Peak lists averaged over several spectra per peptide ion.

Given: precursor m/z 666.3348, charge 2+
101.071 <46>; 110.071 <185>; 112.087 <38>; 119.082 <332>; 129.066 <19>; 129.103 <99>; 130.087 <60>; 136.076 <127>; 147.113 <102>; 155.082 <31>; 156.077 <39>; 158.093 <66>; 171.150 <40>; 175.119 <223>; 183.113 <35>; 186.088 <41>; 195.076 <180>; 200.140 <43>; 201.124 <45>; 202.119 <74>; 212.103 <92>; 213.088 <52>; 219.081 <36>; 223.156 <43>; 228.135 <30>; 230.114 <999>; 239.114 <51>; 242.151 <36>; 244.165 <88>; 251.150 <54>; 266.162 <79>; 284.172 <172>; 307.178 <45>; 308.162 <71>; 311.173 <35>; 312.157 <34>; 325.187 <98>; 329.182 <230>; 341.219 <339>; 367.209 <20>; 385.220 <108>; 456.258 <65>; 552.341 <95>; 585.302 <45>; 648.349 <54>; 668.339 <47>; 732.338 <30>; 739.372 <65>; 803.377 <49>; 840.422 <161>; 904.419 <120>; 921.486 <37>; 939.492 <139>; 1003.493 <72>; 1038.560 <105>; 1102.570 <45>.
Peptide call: TQVVTAM(ox)EATHK
Estimated confidence: near certain
Modifications: oxidation on M7
Formula: C55H94N16O20S
Share of listed intensity explained: 63%
Cleavages seen: 10 of 11
Residues whose order the peaks leave open: T1-Q2
Fragment ions:
| m/z | ion |
|---|---|
| 147.11 | y1 |
| 284.17 | y2 |
| 385.22 | y3 |
| 456.26 | y4 |
| 585.30 | y5 |
| 732.34 | y6 |
| 803.38 | y7 |
| 904.42 | y8 |
| 1003.49 | y9 |
| 1102.57 | y10 |
| 230.11 | b2 |
| 329.18 | b3 |
| 129.10 | y1-H2O |
| 130.09 | y1-NH3 |
| 266.16 | y2-H2O |
| 367.21 | y3-H2O |
| 668.34 | y6-CH4SO |
| 739.37 | y7-CH4SO |
| 840.42 | y8-CH4SO |
| 939.49 | y9-CH4SO |
| 1038.56 | y10-CH4SO |
| 212.10 | b2-H2O |
| 213.09 | b2-NH3 |
| 311.17 | b3-H2O |
| 312.16 | b3-NH3 |
| 202.12 | a2 |
| 183.11 | int(VT-H2O) |
| 200.14 | int(QV-CO) |
| 201.12 | int(VT) |
| 219.08 | int(AM(ox)) |
| 228.14 | int(QV) |
| 239.11 | int(TH) |
| 101.07 | Q immonium |
| 110.07 | H immonium |

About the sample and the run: The origin of the sample is Escherichia coli. Spectra were acquired by HCD fragmentation.